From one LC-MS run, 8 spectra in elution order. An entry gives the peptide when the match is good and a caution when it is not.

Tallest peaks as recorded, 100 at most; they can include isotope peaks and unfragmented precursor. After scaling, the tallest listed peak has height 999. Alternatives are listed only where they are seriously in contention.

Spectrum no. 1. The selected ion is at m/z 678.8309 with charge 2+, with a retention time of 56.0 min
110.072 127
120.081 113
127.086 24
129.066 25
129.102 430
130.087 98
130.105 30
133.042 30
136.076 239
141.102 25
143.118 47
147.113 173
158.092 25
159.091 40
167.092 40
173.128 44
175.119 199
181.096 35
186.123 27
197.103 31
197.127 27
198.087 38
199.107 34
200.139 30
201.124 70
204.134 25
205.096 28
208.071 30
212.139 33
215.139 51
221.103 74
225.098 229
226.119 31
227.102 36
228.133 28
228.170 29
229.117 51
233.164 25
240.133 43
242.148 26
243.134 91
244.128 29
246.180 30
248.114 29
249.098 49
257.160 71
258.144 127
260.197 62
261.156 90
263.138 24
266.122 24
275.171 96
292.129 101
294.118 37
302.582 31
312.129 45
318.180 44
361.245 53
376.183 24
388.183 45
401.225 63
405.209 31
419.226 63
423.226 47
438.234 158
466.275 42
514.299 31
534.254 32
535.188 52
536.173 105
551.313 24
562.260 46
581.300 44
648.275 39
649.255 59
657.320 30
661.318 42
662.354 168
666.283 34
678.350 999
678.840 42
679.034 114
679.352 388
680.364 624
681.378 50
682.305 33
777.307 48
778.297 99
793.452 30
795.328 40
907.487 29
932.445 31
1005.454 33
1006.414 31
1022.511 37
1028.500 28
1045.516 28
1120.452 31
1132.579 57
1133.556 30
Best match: SHSLQEIWN[+0.9840]NK (very likely); SHSLQEIWNN[+0.9840]K (long shot)
Calculated monoisotopic mass: 1355.6470 Da; Observed mass: 1355.647 Da
Interpreted peaks, taking the likeliest candidate: H immonium 110.07, y1-H2O 129.10, y1-NH3 130.09, y1-H2O M+1 130.11, y1 147.11, W immonium 159.09, a2 197.10, b2 225.10, y2-NH3 244.13, y2 261.16, b3-H2O 294.12, b3 312.13, y3 376.18, y4 562.26, b6 682.31, y7 932.45, y8-NH3 1028.50, y8 1045.52, y9 1132.58

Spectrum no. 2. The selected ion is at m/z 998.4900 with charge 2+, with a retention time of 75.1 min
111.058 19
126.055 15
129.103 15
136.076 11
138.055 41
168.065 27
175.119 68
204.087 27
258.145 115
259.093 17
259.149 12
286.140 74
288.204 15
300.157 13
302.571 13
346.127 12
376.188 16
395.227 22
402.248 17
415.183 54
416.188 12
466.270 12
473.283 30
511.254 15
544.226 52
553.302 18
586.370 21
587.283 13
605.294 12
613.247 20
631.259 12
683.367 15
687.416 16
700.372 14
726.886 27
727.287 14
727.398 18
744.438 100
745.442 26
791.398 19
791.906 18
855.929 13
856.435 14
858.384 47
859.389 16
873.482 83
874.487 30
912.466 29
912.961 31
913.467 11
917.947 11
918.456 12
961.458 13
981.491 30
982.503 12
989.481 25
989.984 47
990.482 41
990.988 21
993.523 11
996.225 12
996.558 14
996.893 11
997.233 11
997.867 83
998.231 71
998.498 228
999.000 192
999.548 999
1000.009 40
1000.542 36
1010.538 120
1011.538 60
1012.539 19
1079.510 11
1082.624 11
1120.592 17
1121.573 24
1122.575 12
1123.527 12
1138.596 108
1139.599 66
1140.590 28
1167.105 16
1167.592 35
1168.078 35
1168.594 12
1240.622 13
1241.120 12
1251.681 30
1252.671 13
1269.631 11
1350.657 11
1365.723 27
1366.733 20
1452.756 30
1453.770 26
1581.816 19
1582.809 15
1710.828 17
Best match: [+57.0215]-DLEESNIQHEGTLANLR (very likely)
Calculated monoisotopic mass: 1994.9657 Da; Observed mass: 1994.965 Da
Interpreted peaks: y1 175.12, a2 258.15, int(EE) 259.09, a2 M+1 259.15, b2 286.14, y2 288.20, int(EES) 346.13, y3 402.25, b3 415.18, b3 M+1 416.19, y4 473.28, b4 544.23, y5 586.37, b5-H2O 613.25, b5 631.26, y12++ 683.37, y6 687.42, y13++ 726.89, b6-H2O 727.29, y7 744.44, y7 M+1 745.44, y14++ 791.40, y14++ M+1 791.91, y15++ 855.93, y15++ M+1 856.44, b7 858.38, b7 M+1 859.39, y8 873.48, y8 M+1 874.49, y16++ 912.47, y16++ M+1 912.96, y16++ M+2 913.47, precursor-H2O++ 989.48, precursor-NH3++ 989.98, precursor-NH3++ M+1 990.48, precursor-NH3++ M+2 990.99, precursor++ 998.50, precursor++ M+1 999.00, y9 1010.54, y9 M+1 1011.54, y9 M+2 1012.54, y10-H2O 1120.59, y10-NH3 1121.57, y10-NH3 M+1 1122.58, y10 1138.60, y10 M+1 1139.60, y11 1251.68, y12 1365.72, y12 M+1 1366.73, y13 1452.76, y13 M+1 1453.77, y15 1710.83

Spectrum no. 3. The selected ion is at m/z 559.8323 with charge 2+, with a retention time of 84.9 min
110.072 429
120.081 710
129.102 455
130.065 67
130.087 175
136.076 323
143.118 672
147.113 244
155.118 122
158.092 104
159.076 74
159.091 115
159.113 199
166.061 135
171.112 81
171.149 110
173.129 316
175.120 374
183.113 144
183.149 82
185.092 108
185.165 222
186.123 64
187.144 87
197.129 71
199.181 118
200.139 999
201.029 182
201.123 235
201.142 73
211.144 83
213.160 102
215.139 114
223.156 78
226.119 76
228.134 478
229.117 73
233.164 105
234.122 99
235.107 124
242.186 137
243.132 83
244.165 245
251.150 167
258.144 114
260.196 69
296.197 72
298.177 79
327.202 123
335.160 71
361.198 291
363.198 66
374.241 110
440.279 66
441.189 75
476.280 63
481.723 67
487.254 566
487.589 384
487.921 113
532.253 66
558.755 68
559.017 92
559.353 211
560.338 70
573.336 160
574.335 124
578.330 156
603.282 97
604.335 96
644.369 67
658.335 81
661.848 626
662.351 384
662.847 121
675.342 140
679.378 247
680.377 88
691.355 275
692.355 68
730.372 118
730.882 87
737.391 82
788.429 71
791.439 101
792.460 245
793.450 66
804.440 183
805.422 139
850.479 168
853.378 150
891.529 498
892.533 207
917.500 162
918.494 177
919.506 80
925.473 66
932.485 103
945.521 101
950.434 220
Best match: [+57.0215]-AVVLTGFGGLK (likely)
Observed mass: 1117.650 Da
Interpreted peaks: F immonium 120.08, y1-H2O 129.10, y1-NH3 130.09, y1 147.11, a2 200.14, a2 M+1 201.14, b2 228.13, y2-H2O 242.19, y2 260.20, b3 327.20, y4 374.24, y6 578.33, y7 679.38, y7 M+1 680.38, y8 792.46, y9 891.53, y9 M+1 892.53

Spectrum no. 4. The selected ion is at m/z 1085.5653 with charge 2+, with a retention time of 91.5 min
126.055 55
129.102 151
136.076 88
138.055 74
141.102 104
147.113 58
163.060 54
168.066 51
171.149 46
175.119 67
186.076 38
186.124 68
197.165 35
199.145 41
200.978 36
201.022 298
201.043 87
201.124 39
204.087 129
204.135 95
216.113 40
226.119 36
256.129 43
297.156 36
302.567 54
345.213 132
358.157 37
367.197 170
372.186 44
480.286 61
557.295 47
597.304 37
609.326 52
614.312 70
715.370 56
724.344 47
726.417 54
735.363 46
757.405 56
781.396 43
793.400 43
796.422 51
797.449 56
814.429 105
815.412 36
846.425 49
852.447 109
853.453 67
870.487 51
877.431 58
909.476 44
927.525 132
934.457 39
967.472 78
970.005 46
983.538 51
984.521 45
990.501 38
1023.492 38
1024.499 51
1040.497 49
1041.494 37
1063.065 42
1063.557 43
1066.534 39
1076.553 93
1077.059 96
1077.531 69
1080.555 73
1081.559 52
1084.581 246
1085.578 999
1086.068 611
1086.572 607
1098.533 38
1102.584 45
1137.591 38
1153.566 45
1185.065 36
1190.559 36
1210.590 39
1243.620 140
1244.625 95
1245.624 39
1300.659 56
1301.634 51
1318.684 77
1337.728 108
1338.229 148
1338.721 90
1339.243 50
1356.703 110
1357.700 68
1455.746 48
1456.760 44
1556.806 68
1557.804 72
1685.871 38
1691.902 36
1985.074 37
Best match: [+57.0215]-KGELETVIYLDKDELYGK (toss-up); KGE[+57.0215]LETVIYLDKDELYGK (long shot)
Observed mass: 2169.116 Da
Interpreted peaks, taking the likeliest candidate: y1-H2O 129.10, Y immonium 136.08, y1 147.11, b1 186.12, y2 204.14, b2-NH3 226.12, y3 367.20, b3 372.19, y4 480.29, y5 609.33, b5 614.31, b6 715.37, y6 724.34, b13++ 781.40, b7-H2O 796.42, b7 814.43, y7 852.45, y7 M+1 853.45, b8 927.53, y8 967.47, precursor-H2O++ 1076.55, precursor-H2O++ M+1 1077.06, y9 1080.56, y9 M+1 1081.56, y10 1243.62, y10 M+1 1244.63, y10 M+2 1245.62, b11-H2O 1300.66, b11 1318.68, y11 1356.70, y11 M+1 1357.70, y12 1455.75, y12 M+1 1456.76, y13 1556.81, y13 M+1 1557.80, y14 1685.87

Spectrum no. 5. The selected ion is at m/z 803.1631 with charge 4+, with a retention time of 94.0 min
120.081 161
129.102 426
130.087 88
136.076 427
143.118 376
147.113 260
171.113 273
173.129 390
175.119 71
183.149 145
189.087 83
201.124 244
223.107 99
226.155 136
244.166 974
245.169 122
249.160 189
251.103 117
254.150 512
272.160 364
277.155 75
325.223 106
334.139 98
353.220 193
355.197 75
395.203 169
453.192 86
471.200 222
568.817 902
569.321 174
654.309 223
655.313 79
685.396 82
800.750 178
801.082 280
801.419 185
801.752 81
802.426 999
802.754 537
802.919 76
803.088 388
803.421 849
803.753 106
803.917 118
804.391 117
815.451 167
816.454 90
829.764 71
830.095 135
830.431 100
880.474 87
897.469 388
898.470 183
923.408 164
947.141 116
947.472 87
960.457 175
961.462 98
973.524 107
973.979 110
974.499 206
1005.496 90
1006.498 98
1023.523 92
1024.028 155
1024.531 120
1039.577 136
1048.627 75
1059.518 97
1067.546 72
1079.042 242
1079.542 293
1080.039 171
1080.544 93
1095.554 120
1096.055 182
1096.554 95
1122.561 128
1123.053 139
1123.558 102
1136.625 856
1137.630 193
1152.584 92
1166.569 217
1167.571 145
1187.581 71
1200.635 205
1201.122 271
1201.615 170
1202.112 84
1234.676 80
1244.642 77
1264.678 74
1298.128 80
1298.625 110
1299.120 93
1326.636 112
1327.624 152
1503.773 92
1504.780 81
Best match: GITVTSYSPLGSPSRPWQKPGDPDVINDPK as its M+1 isotope (very likely)
Calculated monoisotopic mass: 3207.6200 Da; Observed mass: 3208.623 Da (M+1 peak)
Interpreted peaks: y1-H2O 129.10, y1-NH3 130.09, Y immonium 136.08, a2 143.12, y1 147.11, b2 171.11, y2-H2O 226.16, y2 244.17, y2 M+1 245.17, b3-H2O 254.15, b3 272.16, b4-H2O 353.22, int(SPLG) 355.20, int(PDVIND) 654.31, int(PDVIND) M+1 655.31, y6 685.40, y22+++ 800.75, y22+++ M+1 801.08, y22+++ M+2 801.42, y22+++ M+3 801.75, y23+++ 829.76, y23+++ M+1 830.10, y23+++ M+2 830.43, y8 897.47, y8 M+1 898.47, y18++ 1023.52, y18++ M+1 1024.03, y18++ M+2 1024.53, y20++ 1095.55, y20++ M+1 1096.06, y20++ M+2 1096.55, y11 1166.57, y11 M+1 1167.57, b15 1503.77, b15 M+1 1504.78

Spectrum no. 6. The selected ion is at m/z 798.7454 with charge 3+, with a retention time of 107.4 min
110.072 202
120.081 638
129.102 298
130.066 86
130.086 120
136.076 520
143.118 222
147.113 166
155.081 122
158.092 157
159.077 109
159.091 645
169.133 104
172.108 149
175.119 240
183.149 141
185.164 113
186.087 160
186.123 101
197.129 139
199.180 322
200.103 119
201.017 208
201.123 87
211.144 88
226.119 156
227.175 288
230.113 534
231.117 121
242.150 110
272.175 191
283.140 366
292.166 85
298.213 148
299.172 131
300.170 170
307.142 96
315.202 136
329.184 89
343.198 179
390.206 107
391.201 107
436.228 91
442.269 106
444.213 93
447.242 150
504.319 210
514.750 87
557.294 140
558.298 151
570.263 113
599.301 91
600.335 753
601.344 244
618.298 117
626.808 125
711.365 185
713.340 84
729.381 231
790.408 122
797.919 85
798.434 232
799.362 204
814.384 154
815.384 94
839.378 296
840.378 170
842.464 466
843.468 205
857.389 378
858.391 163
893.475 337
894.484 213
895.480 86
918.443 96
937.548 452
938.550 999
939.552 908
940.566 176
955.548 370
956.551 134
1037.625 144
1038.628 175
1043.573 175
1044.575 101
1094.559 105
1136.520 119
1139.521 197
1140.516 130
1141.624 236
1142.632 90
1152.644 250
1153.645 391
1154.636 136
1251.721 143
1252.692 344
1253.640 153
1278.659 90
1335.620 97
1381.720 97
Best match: LLAVGGAAAYGLAQSMYTVEGGHR as its M+2 isotope (toss-up)
Observed mass: 2393.214 Da (M+2 peak)
Interpreted peaks: H immonium 110.07, Y immonium 136.08, y1-NH3 158.09, y1 175.12, a2 199.18, b2 227.18, b3 298.21, y8 918.44, y10 1136.52, y12 1335.62

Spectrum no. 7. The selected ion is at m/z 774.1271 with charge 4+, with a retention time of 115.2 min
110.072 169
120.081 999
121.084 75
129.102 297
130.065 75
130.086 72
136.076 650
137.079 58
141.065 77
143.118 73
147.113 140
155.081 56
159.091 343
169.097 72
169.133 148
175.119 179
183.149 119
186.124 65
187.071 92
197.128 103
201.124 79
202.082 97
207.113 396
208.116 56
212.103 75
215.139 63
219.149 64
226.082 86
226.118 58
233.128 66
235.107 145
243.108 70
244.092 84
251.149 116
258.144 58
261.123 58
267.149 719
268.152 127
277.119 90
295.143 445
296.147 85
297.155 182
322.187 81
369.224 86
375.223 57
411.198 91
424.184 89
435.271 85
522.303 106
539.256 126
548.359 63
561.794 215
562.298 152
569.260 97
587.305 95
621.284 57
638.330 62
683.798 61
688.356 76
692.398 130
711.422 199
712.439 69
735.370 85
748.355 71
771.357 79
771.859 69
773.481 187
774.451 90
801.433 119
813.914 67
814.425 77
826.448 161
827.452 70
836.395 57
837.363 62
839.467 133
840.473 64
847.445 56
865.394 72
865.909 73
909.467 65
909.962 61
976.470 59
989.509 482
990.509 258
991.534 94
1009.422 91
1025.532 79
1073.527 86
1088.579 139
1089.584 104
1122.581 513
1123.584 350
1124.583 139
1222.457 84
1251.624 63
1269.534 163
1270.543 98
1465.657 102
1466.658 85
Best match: SFGTEDRDTPYPVPAQNQVYDYILFR as its M+2 isotope (near certain)
Calculated monoisotopic mass: 3090.4723 Da; Observed mass: 3092.479 Da (M+2 peak)
Interpreted peaks: F immonium 120.08, F immonium M+1 121.08, Y immonium 136.08, Y immonium M+1 137.08, y1 175.12, a2 207.11, a2 M+1 208.12, b2 235.11, int(PAQ) 297.16, y2 322.19, int(PAQN) 411.20, y3 435.27, int(PAQNQ) 539.26, y4 548.36, int(PAQNQV) 638.33, b12++ 683.80, y5 711.42, y13++ 813.91, y6 826.45, y6 M+1 827.45, y7 989.51, y7 M+1 990.51, b9 1009.42, y8 1088.58, y8 M+1 1089.58, b11 1269.53, b11 M+1 1270.54, b13 1465.66, b13 M+1 1466.66

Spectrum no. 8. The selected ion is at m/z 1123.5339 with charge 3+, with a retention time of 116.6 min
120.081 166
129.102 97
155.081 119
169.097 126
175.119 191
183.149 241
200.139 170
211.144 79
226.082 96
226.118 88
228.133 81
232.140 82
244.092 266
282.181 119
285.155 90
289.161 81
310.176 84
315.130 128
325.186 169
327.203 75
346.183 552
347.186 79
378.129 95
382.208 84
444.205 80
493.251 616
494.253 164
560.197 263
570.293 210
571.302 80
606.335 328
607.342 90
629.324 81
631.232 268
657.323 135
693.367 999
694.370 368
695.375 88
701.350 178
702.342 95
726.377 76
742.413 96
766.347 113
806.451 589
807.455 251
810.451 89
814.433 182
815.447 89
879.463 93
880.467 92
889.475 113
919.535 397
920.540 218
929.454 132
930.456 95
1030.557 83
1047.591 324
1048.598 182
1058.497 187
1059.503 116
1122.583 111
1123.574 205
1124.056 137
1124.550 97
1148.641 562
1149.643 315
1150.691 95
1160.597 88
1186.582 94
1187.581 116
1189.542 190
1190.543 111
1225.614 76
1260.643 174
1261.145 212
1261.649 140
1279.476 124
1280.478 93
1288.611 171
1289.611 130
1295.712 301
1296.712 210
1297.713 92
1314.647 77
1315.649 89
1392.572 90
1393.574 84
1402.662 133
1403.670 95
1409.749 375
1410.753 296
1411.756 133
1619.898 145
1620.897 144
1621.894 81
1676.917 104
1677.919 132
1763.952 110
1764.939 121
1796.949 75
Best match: SGQKVELFSSEGLDVLGN[+0.9840]LIEC[+57.0215]SMDSPYYK as its M+2 isotope (likely); SGQKVELFSSEGLDVLGNLIEC[+57.0215]SMDSPYYK as its M+3 isotope (long shot)
Observed mass: 3367.580 Da (M+2 peak)
Interpreted peaks, taking the likeliest candidate: F immonium 120.08, y1-H2O 129.10, y2 310.18, y4 570.29, y4 M+1 571.30, b6 629.32, y5 657.32, b7 742.41, b8 889.48, y11 1392.57, y11 M+1 1393.57

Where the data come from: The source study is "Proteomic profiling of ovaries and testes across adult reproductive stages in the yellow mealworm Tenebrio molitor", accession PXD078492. The sample is from Tenebrio molitor. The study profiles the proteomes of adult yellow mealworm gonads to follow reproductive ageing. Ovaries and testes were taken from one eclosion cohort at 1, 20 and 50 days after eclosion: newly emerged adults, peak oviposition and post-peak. The sample: material: ovary; time: 1 days post-eclosion. Proteins were cut into peptides with trypsin. The spectra come from Q Exactive HF, and fragmentation was by HCD.